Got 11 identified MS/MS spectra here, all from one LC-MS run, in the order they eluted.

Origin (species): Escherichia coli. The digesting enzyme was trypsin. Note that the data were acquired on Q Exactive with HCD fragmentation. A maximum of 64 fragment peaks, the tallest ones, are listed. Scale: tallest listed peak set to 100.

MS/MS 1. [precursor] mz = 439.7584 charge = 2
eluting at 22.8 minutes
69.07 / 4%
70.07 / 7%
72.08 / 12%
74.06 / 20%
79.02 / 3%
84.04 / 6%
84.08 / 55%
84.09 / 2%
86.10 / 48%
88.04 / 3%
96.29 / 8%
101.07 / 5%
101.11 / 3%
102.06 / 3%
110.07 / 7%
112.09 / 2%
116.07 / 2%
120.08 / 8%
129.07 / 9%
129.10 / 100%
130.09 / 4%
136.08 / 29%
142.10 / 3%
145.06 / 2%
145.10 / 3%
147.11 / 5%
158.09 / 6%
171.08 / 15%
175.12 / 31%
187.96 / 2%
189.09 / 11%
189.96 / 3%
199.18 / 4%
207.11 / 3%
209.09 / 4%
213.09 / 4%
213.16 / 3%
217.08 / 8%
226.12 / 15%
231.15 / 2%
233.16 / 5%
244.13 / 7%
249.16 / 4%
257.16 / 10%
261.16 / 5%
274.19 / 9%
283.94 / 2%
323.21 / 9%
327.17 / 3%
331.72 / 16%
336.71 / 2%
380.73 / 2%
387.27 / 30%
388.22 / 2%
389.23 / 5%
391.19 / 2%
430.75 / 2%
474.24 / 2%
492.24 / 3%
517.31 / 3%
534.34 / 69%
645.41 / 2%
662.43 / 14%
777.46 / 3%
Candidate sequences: {"TDKFIVR": "confident, 99%"}
Precursor mass error: +0.1 ppm | Share of listed intensity explained: 61% | Taxon: Escherichia coli | Measured neutral mass: 877.502 Da | Stretches of unproven order: none
Fragment matches: 72.08 [immonium V]; 74.06 [a1]; 84.08 [immonium K-NH3]; 86.10 [immonium L/I]; 88.04 [immonium D]; 101.11 [immonium K]; 112.09 [immonium R-NH3]; 120.08 [immonium F]; 158.09 [y1-NH3]; 175.12 [y1]; 189.09 [a2]; 213.16 [IV internal]; 217.08 [b2]; 233.16 [FI-CO internal]; 244.13 [DK internal]; 257.16 [y2-NH3]; 261.16 [FI internal]; 274.19 [y2]; 323.21 [y5-NH3^2+]; 327.17 [b3-H2O]; 331.72 [y5^2+]; 387.27 [y3]; 389.23 [y6^2+]; 391.19 [DKF internal]; 430.75 [prec-H2O^2+]; 474.24 [b4-H2O]; 492.24 [b4]; 517.31 [y4-NH3]; 534.34 [y4]; 645.41 [y5-NH3]; 662.43 [y5]; 777.46 [y6]

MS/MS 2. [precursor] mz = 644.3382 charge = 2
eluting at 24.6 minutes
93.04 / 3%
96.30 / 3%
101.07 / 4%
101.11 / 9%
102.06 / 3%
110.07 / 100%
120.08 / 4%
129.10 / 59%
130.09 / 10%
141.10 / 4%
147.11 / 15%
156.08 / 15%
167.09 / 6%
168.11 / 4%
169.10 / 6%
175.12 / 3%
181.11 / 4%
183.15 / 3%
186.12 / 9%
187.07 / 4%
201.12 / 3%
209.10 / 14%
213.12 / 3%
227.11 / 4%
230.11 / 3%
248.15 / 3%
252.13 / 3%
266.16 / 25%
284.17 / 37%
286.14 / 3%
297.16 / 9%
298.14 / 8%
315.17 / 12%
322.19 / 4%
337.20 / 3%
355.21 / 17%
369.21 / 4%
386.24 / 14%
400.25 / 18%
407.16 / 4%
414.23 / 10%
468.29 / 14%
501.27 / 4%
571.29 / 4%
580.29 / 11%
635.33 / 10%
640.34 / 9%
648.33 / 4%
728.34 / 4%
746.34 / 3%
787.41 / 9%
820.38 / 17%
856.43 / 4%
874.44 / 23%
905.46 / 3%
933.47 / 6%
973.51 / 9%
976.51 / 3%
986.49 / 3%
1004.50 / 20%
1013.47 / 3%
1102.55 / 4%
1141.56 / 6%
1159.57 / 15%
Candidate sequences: {"KGEVSFGDIAHK": "confident, 99%"}
Precursor mass error: -0.0 ppm | Share of listed intensity explained: 85% | Taxon: Escherichia coli | Measured neutral mass: 1286.662 Da | Stretches of unproven order: G7-D8
Fragment matches: 101.11 [a1]; 102.06 [immonium E]; 110.07 [immonium H]; 120.08 [immonium F]; 129.10 [y1-H2O]; 130.09 [y1-NH3]; 147.11 [y1]; 168.11 [b2-H2O]; 169.10 [b2-NH3]; 181.11 [AH-CO internal]; 186.12 [b2]; 187.07 [GE internal]; 209.10 [AH internal]; 266.16 [y2-H2O]; 284.17 [y2]; 286.14 [GEV internal]; 297.16 [b3-H2O]; 298.14 [b3-NH3]; 315.17 [b3]; 322.19 [IAH internal]; 337.20 [y3-H2O]; 355.21 [y3]; 386.24 [a4]; 407.16 [SFGD internal]; 414.23 [b4]; 468.29 [y4]; 501.27 [b5]; 571.29 [b11^2+]; 580.29 [y11^2+]; 635.33 [prec-H2O^2+]; 640.34 [y6]; 648.33 [b6]; 787.41 [y7]; 820.38 [b8]; 856.43 [y8-H2O]; 874.44 [y8]; 933.47 [b9]; 973.51 [y9]; 976.51 [a10]; 986.49 [b10-H2O]; 1004.50 [b10]; 1102.55 [y10]; 1141.56 [b11]; 1159.57 [y11]

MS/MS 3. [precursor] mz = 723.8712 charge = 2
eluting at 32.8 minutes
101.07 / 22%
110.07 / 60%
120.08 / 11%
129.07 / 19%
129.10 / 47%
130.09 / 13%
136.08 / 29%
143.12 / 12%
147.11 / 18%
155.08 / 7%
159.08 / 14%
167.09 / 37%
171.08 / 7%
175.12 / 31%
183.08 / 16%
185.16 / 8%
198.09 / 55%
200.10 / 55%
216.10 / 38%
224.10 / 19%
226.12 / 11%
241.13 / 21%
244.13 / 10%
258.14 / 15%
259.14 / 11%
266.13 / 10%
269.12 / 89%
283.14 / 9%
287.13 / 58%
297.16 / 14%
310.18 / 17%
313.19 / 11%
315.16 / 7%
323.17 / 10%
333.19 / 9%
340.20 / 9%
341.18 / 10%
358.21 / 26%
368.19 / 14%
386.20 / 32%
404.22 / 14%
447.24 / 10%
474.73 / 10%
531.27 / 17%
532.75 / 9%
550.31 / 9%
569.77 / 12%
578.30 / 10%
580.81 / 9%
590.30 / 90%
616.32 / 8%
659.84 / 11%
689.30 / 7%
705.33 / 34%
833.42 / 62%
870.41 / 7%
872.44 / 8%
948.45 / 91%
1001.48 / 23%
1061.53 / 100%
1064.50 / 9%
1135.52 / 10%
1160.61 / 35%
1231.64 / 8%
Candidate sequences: {"GASAVIDKDWASAR": "confident, 99%"}
Precursor mass error: +1.1 ppm | Share of listed intensity explained: 62% | Taxon: Escherichia coli | Measured neutral mass: 1445.728 Da | Stretches of unproven order: G1-A2, S12-A13
Fragment matches: 101.07 [a2]; 129.07 [b2]; 159.08 [AS internal]; 175.12 [y1]; 198.09 [b3-H2O]; 216.10 [b3]; 244.13 [DK internal]; 258.14 [SAV internal]; 259.14 [a4]; 269.12 [b4-H2O]; 287.13 [b4]; 333.19 [y3]; 358.21 [a5]; 368.19 [b5-H2O]; 386.20 [b5]; 404.22 [y4]; 474.73 [y8^2+]; 531.27 [y9^2+]; 580.81 [y10^2+]; 590.30 [y5]; 616.32 [y11^2+]; 659.84 [y12^2+]; 705.33 [y6]; 833.42 [y7]; 948.45 [y8]; 1061.53 [y9]; 1160.61 [y10]; 1231.64 [y11]

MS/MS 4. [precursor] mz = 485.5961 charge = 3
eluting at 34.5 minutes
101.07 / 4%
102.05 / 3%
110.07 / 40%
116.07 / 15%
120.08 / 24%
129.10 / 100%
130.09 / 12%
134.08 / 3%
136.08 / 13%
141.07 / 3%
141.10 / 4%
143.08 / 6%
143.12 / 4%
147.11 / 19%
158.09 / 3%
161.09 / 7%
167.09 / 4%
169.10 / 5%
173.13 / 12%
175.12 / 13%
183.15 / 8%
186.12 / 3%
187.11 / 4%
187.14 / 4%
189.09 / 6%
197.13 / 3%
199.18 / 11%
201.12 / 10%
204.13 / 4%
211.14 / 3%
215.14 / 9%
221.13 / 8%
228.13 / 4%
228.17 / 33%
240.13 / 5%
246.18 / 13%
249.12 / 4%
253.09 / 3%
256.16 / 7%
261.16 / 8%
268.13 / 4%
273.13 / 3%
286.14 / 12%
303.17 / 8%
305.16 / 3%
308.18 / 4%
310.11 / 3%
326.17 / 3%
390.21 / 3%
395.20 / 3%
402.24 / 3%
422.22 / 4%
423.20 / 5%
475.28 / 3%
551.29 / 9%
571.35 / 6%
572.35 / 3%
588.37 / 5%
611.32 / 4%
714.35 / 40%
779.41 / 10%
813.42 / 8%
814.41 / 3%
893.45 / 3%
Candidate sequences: {"LSLTFNPAHAQQK": "probable, 90%"}
Precursor mass error: -0.9 ppm | Share of listed intensity explained: 41% | Taxon: Escherichia coli | Measured neutral mass: 1453.766 Da | Stretches of unproven order: L1-S2, L3-F5, P7-A8, H9-Q12
Fragment matches: 101.07 [immonium Q]; 110.07 [immonium H]; 120.08 [immonium F]; 129.10 [y1-H2O]; 130.09 [y1-NH3]; 147.11 [y1]; 173.13 [a2]; 201.12 [b2]; 390.21 [y7^2+]; 611.32 [y5]; 779.41 [y7]; 893.45 [y8]

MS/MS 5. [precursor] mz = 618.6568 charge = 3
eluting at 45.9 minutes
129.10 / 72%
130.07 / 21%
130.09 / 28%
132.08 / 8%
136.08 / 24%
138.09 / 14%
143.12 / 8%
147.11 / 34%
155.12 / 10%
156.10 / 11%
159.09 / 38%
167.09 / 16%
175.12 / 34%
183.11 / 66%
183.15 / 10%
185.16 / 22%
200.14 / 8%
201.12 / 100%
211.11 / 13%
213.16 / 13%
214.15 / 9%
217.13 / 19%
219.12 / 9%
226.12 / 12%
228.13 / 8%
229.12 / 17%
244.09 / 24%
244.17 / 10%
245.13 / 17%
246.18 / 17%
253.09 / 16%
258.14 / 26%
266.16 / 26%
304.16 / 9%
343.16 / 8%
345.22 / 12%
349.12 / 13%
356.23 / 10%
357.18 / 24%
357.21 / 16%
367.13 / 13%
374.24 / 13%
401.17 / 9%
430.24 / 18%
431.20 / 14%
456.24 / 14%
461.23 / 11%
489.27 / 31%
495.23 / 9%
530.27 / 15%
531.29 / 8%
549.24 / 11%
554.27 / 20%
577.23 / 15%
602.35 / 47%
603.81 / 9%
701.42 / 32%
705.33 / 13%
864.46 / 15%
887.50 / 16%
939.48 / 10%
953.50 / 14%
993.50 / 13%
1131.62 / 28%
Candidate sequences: {"EVNDHKPFWVIDQVK": "confident, 99%"}
Precursor mass error: +0.7 ppm | Share of listed intensity explained: 49% | Taxon: Escherichia coli | Measured neutral mass: 1852.949 Da | Stretches of unproven order: E1-V2, D4-K6, P7-F8
Fragment matches: 129.10 [y1-H2O]; 130.09 [y1-NH3]; 147.11 [y1]; 159.09 [immonium W]; 201.12 [a2]; 211.11 [b2-H2O]; 229.12 [b2]; 246.18 [y2]; 343.16 [b3]; 356.23 [y3-H2O]; 357.18 [IDQ internal]; 357.21 [y3-NH3]; 367.13 [NDH internal]; 374.24 [y3]; 456.24 [VIDQ internal]; 489.27 [y4]; 495.23 [NDHK internal]; 530.27 [PFWV internal]; 602.35 [y5]; 701.42 [y6]; 705.33 [b6-H2O]; 887.50 [y7]; 1131.62 [y9]

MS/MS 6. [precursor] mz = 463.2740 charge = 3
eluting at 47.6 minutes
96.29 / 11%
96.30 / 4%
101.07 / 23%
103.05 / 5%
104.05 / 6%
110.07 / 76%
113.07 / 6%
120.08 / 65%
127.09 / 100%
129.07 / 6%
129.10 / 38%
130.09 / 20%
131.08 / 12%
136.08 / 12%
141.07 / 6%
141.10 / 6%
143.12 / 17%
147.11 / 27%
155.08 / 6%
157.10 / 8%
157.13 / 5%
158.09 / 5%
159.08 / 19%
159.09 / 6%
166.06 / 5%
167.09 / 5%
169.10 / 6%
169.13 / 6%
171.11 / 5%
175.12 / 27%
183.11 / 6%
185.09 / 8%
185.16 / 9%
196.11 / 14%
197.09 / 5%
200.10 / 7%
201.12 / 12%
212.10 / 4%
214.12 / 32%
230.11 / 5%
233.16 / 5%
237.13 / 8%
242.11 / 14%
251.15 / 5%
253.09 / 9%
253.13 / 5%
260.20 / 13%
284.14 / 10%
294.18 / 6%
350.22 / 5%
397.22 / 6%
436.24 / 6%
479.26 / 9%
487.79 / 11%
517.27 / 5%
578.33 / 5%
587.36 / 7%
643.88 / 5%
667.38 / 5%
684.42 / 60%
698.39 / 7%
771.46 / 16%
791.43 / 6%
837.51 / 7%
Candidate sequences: {"TGAALHDILHVLK": "confident, 99%"}
Precursor mass error: +1.3 ppm | Share of listed intensity explained: 30% | Taxon: Escherichia coli | Measured neutral mass: 1386.800 Da | Stretches of unproven order: A4-L5, D7-V11
Fragment matches: 110.07 [immonium H]; 129.10 [y1-H2O]; 130.09 [y1-NH3]; 131.08 [a2]; 141.07 [b2-H2O]; 147.11 [y1]; 159.08 [b2]; 200.10 [GAA internal]; 212.10 [b3-H2O]; 230.11 [b3]; 260.20 [y2]; 350.22 [LHV internal]; 479.26 [LHDI internal]; 487.79 [y8^2+]; 643.88 [y12^2+]; 837.51 [y7]

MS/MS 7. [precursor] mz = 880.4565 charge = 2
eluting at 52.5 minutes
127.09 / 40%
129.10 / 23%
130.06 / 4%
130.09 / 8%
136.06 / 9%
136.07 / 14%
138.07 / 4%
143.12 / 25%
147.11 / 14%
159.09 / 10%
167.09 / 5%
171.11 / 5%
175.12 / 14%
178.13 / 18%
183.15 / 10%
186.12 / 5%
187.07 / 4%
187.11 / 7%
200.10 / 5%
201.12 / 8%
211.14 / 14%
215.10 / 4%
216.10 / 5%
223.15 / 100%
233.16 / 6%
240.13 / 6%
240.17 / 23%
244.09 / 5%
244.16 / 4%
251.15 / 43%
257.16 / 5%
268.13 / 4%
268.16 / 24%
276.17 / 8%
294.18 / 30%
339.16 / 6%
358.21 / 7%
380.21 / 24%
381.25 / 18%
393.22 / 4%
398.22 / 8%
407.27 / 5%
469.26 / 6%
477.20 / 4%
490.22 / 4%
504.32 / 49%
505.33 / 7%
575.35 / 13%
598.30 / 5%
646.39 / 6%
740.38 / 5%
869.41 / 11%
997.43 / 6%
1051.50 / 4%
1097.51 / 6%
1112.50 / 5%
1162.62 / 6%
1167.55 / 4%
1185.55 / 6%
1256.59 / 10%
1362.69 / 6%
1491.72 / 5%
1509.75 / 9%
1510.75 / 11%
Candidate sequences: {"HIFAEENSSVAAPLFK": "confident, 99%"}
Precursor mass error: +2.5 ppm | Share of listed intensity explained: 63% | Taxon: Escherichia coli | Measured neutral mass: 1758.898 Da | Stretches of unproven order: H1-I2, E6-V10
Fragment matches: 129.10 [y1-H2O]; 130.09 [y1-NH3]; 143.12 [VA-CO internal]; 147.11 [y1]; 171.11 [VA internal]; 183.15 [PL-CO internal]; 187.11 [SV internal]; 211.14 [PL internal]; 216.10 [EN-CO internal]; 223.15 [a2]; 240.13 [AAP internal]; 244.09 [EN internal]; 251.15 [b2]; 276.17 [y2-H2O]; 294.18 [y2]; 358.21 [PLF internal]; 380.21 [b3-H2O]; 398.22 [b3]; 407.27 [y3]; 469.26 [b4]; 504.32 [y4]; 575.35 [y5]; 598.30 [b5]; 646.39 [y6]; 997.43 [b9-H2O]; 1162.62 [y11]; 1167.55 [b11-H2O]; 1185.55 [b11]; 1256.59 [b12]; 1362.69 [y13]; 1491.72 [y14-H2O]; 1509.75 [y14]; 1510.75 [y14 13C]

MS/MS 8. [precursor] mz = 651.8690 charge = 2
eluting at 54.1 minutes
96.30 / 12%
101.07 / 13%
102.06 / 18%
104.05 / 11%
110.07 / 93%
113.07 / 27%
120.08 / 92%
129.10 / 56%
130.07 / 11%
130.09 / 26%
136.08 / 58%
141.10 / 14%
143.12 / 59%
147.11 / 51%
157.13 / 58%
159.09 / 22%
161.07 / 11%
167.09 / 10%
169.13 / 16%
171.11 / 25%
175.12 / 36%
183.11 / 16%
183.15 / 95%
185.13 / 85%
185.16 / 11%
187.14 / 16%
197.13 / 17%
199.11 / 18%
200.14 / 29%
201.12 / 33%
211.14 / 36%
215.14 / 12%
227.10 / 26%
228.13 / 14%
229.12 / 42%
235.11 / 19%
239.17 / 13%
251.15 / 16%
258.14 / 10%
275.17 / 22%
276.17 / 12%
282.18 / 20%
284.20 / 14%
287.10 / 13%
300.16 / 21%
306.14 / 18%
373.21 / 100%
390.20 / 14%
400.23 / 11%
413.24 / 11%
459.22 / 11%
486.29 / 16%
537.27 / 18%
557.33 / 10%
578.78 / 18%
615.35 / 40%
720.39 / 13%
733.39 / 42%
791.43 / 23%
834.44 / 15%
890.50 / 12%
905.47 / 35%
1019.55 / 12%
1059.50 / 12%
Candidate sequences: {"IAVEVAYALPEK": "confident, 99%"}
Precursor mass error: +0.3 ppm | Share of listed intensity explained: 36% | Taxon: Escherichia coli | Measured neutral mass: 1301.723 Da | Stretches of unproven order: I1-A2, P10-E11
Fragment matches: 102.06 [immonium E]; 129.10 [y1-H2O]; 130.09 [y1-NH3]; 136.08 [immonium Y]; 147.11 [y1]; 157.13 [a2]; 185.13 [b2]; 258.14 [y2-H2O]; 282.18 [ALP internal]; 284.20 [b3]; 300.16 [AVE internal]; 306.14 [AYA internal]; 373.21 [y3]; 413.24 [b4]; 486.29 [y4]; 557.33 [y5]; 720.39 [y6]; 791.43 [y7]; 890.50 [y8]; 1019.55 [y9]

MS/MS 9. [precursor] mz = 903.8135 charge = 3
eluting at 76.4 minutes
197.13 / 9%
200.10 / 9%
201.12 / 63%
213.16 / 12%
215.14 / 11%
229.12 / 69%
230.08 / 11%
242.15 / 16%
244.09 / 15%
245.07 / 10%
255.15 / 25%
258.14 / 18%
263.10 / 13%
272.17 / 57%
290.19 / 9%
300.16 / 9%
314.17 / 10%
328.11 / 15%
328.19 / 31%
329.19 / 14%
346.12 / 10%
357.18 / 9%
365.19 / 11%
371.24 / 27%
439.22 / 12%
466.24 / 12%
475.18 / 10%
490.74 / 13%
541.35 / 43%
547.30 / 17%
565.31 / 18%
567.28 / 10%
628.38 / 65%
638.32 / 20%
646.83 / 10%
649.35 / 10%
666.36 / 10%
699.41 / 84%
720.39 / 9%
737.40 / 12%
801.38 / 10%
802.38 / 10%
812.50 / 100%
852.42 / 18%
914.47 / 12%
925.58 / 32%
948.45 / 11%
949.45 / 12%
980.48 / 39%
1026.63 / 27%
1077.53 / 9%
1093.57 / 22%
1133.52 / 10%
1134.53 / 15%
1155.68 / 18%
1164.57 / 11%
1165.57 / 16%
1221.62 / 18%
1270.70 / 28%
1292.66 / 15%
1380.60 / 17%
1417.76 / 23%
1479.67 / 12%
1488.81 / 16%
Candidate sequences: {"LNHTVTADQLQAFDETILASGIVPR": "confident, 99%"}
Precursor mass error: +2.0 ppm | Share of listed intensity explained: 74% | Taxon: Escherichia coli | Measured neutral mass: 2708.419 Da | Stretches of unproven order: L1-H3, G21-I22, P24-R25
Fragment matches: 197.13 [VP internal]; 200.10 [QA internal]; 201.12 [TV internal]; 213.16 [IV internal]; 215.14 [TI internal]; 242.15 [QL internal]; 244.09 [DQ internal]; 245.07 [DE internal]; 255.15 [y2-NH3]; 258.14 [SGI internal]; 263.10 [FD internal]; 272.17 [y2]; 328.11 [DET-H2O internal]; 346.12 [DET internal]; 357.18 [DQL internal]; 365.19 [b3]; 371.24 [y3]; 466.24 [b4]; 490.74 [b9^2+]; 541.35 [y5]; 547.30 [b5-H2O]; 565.31 [b5]; 628.38 [y6]; 638.32 [b12-NH3^2+]; 646.83 [b12^2+]; 666.36 [b6]; 699.41 [y7]; 737.40 [b7]; 812.50 [y8]; 852.42 [b8]; 925.58 [y9]; 980.48 [b9]; 1026.63 [y10]; 1093.57 [b10]; 1155.68 [y11]; 1221.62 [b11]; 1270.70 [y12]; 1292.66 [b12]; 1417.76 [y13]; 1488.81 [y14]
Further peaks fit a co-eluting peptide: DLVVDMGQFYAQYEK (2+, m/z 903.42): 229.12 [b2]; 328.19 [b3]; 439.22 [y3]; 567.28 [y4]; 801.38 [y6]; 948.45 [y7]; 1133.52 [y9]

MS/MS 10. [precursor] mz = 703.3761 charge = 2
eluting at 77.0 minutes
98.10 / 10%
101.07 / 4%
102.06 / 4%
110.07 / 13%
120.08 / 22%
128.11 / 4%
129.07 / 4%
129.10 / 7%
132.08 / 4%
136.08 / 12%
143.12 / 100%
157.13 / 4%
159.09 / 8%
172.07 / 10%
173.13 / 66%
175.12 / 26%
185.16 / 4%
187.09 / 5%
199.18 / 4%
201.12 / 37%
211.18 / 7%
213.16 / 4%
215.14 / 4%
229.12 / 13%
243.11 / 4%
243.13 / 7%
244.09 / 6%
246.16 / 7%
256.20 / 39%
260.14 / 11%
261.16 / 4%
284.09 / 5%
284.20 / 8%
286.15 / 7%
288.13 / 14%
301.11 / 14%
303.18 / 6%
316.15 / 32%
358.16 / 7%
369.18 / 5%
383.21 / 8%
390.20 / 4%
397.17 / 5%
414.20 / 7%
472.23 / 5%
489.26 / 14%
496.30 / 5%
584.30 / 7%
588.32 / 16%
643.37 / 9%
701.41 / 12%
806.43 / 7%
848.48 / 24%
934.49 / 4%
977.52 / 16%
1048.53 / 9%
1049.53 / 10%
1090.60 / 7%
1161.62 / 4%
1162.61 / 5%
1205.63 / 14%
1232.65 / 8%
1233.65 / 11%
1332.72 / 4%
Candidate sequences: {"SIDLEFIVWQR": "confident, 99%"}
Precursor mass error: -1.8 ppm | Share of listed intensity explained: 48% | Taxon: Escherichia coli | Measured neutral mass: 1404.738 Da | Stretches of unproven order: S1-I2
Fragment matches: 101.07 [immonium Q]; 102.06 [immonium E]; 120.08 [immonium F]; 159.09 [immonium W]; 173.13 [a2]; 175.12 [y1]; 185.16 [IV-CO internal]; 201.12 [b2]; 213.16 [IV internal]; 215.14 [LE-CO internal]; 229.12 [ID internal]; 243.13 [LE internal]; 261.16 [FI internal]; 286.15 [y2-NH3]; 303.18 [y2]; 316.15 [b3]; 358.16 [DLE internal]; 390.20 [LEF internal]; 472.23 [y3-NH3]; 489.26 [y3]; 588.32 [y4]; 701.41 [y5]; 848.48 [y6]; 977.52 [y7]; 1090.60 [y8]; 1205.63 [y9]

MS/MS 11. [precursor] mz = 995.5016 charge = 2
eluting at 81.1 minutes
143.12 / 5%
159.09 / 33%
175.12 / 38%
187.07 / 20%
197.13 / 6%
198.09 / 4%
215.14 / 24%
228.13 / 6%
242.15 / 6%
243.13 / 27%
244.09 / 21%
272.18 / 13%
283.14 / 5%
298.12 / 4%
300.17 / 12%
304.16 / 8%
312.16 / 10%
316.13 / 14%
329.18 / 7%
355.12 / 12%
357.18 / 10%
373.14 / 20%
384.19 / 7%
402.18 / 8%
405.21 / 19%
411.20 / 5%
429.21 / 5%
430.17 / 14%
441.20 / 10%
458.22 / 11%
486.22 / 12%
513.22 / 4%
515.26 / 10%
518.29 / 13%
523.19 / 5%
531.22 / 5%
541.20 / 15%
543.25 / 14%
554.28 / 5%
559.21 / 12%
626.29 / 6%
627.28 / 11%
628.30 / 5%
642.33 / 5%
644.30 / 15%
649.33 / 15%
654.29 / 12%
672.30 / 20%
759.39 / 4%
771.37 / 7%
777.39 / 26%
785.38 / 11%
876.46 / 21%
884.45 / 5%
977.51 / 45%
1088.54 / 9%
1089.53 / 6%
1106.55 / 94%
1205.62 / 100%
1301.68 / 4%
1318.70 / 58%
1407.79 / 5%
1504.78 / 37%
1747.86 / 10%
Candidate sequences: {"IEGGEWLVETVQMLTER": "confident, 99%"}
Precursor mass error: +0.5 ppm | Share of listed intensity explained: 82% | Taxon: Escherichia coli | Measured neutral mass: 1988.989 Da | Stretches of unproven order: I1-E2
Fragment matches: 159.09 [immonium W]; 175.12 [y1]; 187.07 [EG internal]; 215.14 [a2]; 228.13 [VQ internal]; 243.13 [b2]; 244.09 [EGG internal]; 272.18 [WL-CO internal]; 298.12 [EW-H2O internal]; 300.17 [WL internal]; 304.16 [y2]; 316.13 [EW internal]; 329.18 [a4]; 357.18 [b4]; 373.14 [EGGE internal]; 405.21 [y3]; 411.20 [EWL-H2O internal]; 429.21 [EWL internal]; 430.17 [GGEW internal]; 458.22 [a5]; 486.22 [b5]; 518.29 [y4]; 644.30 [a6]; 649.33 [y5]; 654.29 [b6-H2O]; 672.30 [b6]; 759.39 [y6-H2O]; 777.39 [y6]; 785.38 [b7]; 876.46 [y7]; 884.45 [b8]; 977.51 [y8]; 1088.54 [y9-H2O]; 1089.53 [y9-NH3]; 1106.55 [y9]; 1205.62 [y10]; 1301.68 [y11-NH3]; 1318.70 [y11]; 1504.78 [y12]; 1747.86 [y15]